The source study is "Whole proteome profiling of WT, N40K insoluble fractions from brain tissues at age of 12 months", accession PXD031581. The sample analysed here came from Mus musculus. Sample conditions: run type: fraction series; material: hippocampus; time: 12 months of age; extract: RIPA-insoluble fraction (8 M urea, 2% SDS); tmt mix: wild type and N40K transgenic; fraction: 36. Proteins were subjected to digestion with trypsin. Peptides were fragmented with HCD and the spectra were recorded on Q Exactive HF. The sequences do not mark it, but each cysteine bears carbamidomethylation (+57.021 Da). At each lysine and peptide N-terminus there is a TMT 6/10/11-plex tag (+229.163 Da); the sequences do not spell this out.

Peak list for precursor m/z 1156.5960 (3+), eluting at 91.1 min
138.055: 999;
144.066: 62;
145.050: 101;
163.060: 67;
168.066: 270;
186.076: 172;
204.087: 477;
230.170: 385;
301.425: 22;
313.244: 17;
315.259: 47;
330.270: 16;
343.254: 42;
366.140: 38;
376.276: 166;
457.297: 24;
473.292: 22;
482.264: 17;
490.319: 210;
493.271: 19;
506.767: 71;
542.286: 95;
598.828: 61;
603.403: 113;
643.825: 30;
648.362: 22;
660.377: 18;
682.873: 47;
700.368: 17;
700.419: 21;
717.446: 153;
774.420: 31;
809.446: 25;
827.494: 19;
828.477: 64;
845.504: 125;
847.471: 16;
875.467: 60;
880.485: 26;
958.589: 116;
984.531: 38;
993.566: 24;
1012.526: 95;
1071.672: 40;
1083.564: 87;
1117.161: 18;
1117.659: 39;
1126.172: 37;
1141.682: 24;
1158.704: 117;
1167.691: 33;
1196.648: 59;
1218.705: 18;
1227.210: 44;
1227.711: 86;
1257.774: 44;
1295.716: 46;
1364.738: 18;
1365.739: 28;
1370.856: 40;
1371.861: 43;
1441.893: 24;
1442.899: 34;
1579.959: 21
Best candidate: none found
Neutral mass: 3466.766 Da